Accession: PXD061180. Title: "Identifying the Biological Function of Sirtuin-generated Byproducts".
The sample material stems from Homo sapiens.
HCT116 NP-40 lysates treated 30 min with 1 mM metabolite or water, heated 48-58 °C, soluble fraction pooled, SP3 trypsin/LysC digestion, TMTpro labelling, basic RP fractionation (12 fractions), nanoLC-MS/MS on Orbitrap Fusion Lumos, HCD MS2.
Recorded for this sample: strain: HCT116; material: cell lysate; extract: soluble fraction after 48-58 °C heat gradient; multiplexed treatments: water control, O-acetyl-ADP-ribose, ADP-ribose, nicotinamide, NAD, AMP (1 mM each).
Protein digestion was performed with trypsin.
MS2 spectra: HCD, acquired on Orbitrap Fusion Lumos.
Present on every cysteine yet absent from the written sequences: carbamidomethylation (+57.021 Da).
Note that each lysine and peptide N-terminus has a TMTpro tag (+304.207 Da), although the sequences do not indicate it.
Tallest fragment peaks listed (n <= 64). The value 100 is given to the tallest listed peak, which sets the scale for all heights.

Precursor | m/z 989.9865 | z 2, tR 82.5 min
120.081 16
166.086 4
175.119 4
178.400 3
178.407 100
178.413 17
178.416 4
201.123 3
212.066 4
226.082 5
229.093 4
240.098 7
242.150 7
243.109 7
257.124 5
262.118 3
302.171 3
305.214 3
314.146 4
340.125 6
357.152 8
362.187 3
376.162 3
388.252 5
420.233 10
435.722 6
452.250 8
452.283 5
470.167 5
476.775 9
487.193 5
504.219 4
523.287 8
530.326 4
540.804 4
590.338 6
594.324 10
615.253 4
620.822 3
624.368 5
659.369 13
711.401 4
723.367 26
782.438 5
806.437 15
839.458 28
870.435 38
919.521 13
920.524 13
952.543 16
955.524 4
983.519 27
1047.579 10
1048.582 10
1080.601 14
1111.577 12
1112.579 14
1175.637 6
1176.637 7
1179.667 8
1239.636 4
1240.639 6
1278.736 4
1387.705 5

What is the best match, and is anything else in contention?
M(+15.99)AAEFIQQFNNQAF
Estimated probability: 0.99

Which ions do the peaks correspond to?
166.086 y1; 452.250 b1; 523.287 b2; 594.324 b3; 723.367 b4; 870.435 b5; 983.519 b6; 1111.577 b7; 1239.636 b8; 530.326 b3-CH4SO; 659.369 b4-CH4SO; 806.437 b5-CH4SO; 919.521 b6-CH4SO; 1047.579 b7-CH4SO; 1175.637 b8-CH4SO; 955.524 a6; 314.146 int NQA; 357.152 int NNQ; 376.162 int FNN; 504.219 int QFNN; 120.081 imm. F; 305.214 cleaved tag; 920.524 b6-CH4SO 13C; 1048.582 b7-CH4SO 13C; 1112.579 b7 13C; 1176.637 b8-CH4SO 13C

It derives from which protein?
Vesicle-fusing ATPase (NSF, P46459), residues 117 to 130.